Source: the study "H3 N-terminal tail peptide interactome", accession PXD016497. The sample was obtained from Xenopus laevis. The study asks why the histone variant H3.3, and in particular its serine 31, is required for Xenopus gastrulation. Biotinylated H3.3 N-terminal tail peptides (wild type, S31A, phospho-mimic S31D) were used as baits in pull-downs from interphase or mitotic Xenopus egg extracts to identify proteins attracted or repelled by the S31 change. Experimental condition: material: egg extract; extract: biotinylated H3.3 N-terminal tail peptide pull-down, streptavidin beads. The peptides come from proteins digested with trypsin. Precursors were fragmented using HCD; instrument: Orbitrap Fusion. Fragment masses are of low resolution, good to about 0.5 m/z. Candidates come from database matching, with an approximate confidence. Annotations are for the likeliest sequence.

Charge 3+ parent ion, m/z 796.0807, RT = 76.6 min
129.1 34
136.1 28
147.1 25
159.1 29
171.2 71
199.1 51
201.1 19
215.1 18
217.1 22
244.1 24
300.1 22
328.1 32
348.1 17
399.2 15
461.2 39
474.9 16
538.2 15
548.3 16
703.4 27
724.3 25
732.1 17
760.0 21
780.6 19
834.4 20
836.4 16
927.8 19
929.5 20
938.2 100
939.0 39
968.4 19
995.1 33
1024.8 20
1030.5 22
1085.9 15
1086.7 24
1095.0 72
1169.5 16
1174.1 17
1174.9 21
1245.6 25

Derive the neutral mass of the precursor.
First m/z − 1.00728, then × 3: 2385.220 Da.

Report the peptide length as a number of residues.
21 residues long.

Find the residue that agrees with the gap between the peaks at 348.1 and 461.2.
Difference 113.1, in line with leucine or isoleucine (L/I) (residue mass 113.1).

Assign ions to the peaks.
129.1 = y1-H2O, 147.1 = y1, 171.2 = a2, 199.1 = b2, 217.1 = y2-NH3, 300.1 = a3, 328.1 = b3, 348.1 = y3, 399.2 = b4, 461.2 = y4, 703.4 = y6, 724.3 = y12++ or y19-H2O+++, 780.6 = y13++, 836.4 = y14-NH3++ or y14-H2O++, 938.2 = y16++, 968.4 = y8, 1030.5 = y18++, 1095.0 = y19++

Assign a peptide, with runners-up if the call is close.
VVEALGEELFMEAHKEILNSK
Reliability: 99%
Lower-ranked matches: nothing close

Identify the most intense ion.
The peak at m/z 938.2 comes from y16++, that is, the last 16 residues (GEELFMEAHKEILNSK), charge 2+.

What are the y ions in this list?
y1, y3, y4, y6, y8, y13, y16, y18 and y19.